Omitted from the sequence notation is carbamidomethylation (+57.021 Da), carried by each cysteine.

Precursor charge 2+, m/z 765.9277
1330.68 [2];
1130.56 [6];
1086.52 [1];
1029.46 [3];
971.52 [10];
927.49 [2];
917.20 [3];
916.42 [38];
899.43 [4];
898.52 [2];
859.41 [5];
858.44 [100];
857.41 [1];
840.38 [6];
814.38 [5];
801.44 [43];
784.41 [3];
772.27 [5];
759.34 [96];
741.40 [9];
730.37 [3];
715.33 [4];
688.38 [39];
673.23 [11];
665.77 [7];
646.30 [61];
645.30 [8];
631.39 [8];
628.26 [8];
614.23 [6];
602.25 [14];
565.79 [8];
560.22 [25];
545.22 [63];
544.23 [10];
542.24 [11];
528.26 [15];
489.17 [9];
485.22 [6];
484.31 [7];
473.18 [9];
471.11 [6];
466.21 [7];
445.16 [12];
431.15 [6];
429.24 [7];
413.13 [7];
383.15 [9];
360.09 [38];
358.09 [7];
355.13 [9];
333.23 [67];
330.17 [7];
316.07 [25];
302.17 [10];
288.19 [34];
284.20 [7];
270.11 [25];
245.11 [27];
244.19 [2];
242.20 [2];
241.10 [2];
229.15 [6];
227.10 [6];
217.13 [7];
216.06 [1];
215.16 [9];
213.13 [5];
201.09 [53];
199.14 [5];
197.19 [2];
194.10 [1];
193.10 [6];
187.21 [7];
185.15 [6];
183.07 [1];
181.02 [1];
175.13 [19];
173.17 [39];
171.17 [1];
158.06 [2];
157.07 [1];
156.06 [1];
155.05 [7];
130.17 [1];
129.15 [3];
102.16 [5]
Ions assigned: 175.13 is y1, 544.23 is y4, 631.39 is y5, 688.38 is y6, 801.44 is y7, 916.42 is y8, 1029.46 is y9, 1130.56 is y10, 565.79 is y10++, 665.77 is y12++, 201.09 is b2, 288.19 is b3, 730.37 is b7, 158.06 is y1-NH3, 784.41 is y7-NH3, 898.52 is y8-H2O, 899.43 is y8-NH3, 183.07 is b2-H2O, 270.11 is b3-H2O, 383.15 is b4-H2O, 484.31 is b5-H2O, 173.17 is a2
Peptide matches:
- AESITLDLGSQIKR (prob. 99%)
Calculated monoisotopic mass: 1529.8413 Da
Precursor mass error: -0.3 ppm
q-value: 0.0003
Neutral mass: 1529.841 Da
Residues whose order the peaks leave open: A1-E2, Q11-K13

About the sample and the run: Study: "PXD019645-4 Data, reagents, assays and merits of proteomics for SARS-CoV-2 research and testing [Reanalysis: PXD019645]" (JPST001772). Peptides were generated by digestion with trypsin. Mass spectrometer used: Orbitrap Fusion Lumos. Fragment m/z values are accurate only to about 0.5.